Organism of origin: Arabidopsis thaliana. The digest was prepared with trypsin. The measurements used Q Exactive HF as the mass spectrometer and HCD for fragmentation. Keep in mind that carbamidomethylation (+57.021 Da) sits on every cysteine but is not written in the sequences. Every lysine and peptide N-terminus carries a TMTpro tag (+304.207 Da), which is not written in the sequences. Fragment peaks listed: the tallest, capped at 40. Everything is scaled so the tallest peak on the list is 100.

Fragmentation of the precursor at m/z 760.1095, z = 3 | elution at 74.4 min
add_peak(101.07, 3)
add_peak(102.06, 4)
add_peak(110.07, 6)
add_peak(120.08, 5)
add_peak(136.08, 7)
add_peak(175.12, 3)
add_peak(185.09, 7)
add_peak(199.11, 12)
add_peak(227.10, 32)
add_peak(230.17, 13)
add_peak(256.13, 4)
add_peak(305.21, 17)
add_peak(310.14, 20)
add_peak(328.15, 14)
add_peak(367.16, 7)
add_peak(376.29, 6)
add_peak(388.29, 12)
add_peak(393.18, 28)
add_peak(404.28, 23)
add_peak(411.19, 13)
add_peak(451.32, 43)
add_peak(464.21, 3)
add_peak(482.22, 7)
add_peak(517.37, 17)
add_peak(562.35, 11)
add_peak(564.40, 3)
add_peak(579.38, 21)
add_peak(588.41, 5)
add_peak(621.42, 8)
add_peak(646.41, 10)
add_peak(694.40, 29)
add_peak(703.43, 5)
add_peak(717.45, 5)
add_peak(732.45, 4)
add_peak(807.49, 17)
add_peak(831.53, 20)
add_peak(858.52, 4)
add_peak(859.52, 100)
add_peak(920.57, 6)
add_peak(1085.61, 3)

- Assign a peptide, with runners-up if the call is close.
    VIEGGVPETTALLDQK: 99%

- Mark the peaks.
  m/z 859.52: b6
m/z 451.32: y1
m/z 227.10: internal-PE
m/z 694.40: y3
m/z 404.28: b1
m/z 579.38: y2
m/z 310.14: internal-PET-H2O
m/z 831.53: a6
m/z 807.49: y4
m/z 305.21: cleaved tag
m/z 517.37: b2
m/z 328.15: internal-PET
m/z 199.11: internal-PE-CO
m/z 562.35: y2-NH3
m/z 646.41: b3
m/z 920.57: y5
m/z 376.29: a1
m/z 703.43: b4
m/z 102.06: E immonium
m/z 1085.61: b8
m/z 101.07: Q immonium

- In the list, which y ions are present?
  y1, y2, y3, y4 and y5.

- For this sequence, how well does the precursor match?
  The deviation from the calculated m/z of 760.1098 is -0.5 ppm.

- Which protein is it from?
  Aldehyde dehydrogenase family 3 member I1, chloroplastic (ALDH3I1, Q8W033), residues 236 to 251; number of other genes with the same peptide: 3.